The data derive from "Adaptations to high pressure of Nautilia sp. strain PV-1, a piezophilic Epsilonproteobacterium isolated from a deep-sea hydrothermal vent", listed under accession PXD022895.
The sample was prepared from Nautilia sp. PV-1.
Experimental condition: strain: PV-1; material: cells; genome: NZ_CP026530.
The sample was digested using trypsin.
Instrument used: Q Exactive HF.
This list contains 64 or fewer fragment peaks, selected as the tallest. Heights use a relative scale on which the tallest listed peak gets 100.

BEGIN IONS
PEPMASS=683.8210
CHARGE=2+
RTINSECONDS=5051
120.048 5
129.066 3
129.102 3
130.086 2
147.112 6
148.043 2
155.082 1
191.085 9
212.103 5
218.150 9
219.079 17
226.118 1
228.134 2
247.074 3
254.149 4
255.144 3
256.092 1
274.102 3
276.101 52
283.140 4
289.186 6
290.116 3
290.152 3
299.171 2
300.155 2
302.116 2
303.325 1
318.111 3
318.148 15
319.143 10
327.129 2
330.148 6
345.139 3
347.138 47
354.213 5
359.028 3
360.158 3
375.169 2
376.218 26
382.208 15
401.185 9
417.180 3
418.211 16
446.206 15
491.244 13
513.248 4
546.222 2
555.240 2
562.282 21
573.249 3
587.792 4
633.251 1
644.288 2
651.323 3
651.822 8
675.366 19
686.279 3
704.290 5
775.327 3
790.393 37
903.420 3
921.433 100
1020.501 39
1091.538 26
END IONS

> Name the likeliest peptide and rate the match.
GAM[Oxidation]AVMDIADSAAK
Confidence: secure

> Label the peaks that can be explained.
b2 = 129.07, y1-H2O = 129.10, y1-NH3 = 130.09, y1 = 147.11, internal AM[Oxidation]-CO = 191.09, b3-CH4SO = 212.10, y2 = 218.15, internal AM[Oxidation] = 219.08, internal MD = 247.07, internal ADS-H2O = 256.09, internal ADS = 274.10, b3 = 276.10, b4-CH4SO = 283.14, y3 = 289.19, internal AM[Oxidation]A = 290.12, internal DIA = 300.16, internal M[Oxidation]AV = 318.15, a4 = 319.14, internal ADSA = 345.14, b4 = 347.14, internal MDI = 360.16, y4 = 376.22, b5-CH4SO = 382.21, internal AVMD = 417.18, a5 = 418.21, b5 = 446.21, y5 = 491.24, b6-CH4SO = 513.25, y6 = 562.28, p-CH4SO(2+) = 651.82, y7 = 675.37, y8 = 790.39, y9-H2O = 903.42, y9 = 921.43, y10 = 1020.50, y11 = 1091.54

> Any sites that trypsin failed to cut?
None present.